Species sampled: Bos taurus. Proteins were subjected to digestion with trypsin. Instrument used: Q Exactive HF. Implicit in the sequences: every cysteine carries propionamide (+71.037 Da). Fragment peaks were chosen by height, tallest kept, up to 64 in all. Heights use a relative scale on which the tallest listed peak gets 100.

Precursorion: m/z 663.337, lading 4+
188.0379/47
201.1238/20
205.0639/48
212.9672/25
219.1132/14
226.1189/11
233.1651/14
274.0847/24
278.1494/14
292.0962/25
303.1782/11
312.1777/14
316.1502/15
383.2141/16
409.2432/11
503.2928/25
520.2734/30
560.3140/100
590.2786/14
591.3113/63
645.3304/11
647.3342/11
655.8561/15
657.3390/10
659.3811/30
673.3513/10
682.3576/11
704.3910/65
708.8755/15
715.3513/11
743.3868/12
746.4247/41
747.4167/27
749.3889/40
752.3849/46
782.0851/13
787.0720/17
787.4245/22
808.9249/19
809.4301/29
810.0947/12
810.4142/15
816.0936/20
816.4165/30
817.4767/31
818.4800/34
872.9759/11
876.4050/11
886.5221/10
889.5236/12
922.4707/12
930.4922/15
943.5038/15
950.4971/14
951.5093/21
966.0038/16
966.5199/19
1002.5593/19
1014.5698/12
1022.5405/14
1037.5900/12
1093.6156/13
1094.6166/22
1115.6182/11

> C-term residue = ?
R = arginine.

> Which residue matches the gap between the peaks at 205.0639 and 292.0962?
Subtraction gives 87.0323, which matches the residue mass of serine (S) (87.0320).

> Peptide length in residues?
Peptide length = 25 residues.

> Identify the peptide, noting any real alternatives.
GM[+15.9949]SISDLADKLSADDLNALIAHAHR (confidence 0.99)

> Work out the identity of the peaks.
- SI internal, 201.1238
- b(2), 205.0639
- b(3)-H2O, 274.0847
- b(3), 292.0962
- y(2), 312.1777
- ISD internal, 316.1502
- y(3), 383.2141
- y(7)(2+), 409.2432
- y(4), 520.2734
- y(5), 591.3113
- precursor-CH4SO(4+), 647.3342
- y(12)(2+), 673.3513
- y(6), 704.3910
- y(13)(2+), 708.8755
- y(14)-H2O(2+), 743.3868
- y(21)(3+), 749.3889
- y(14)(2+), 752.3849
- y(15)(2+), 808.9249
- y(15)(2+) iso1, 809.4301
- y(23)(3+), 816.0936
- y(7), 817.4767
- y(16)(2+), 872.9759
- y(17)(2+), 930.4922
- y(18)(2+), 966.0038
- y(9), 1002.5593
- y(19)(2+), 1022.5405
Likely also present: IGAIHNVIFAGFSVGSLAGR (3+), giving y(3) 303.1782, y(5) 503.2928, y(6) 560.3140, y(7) 659.3811, b(11) 1093.6156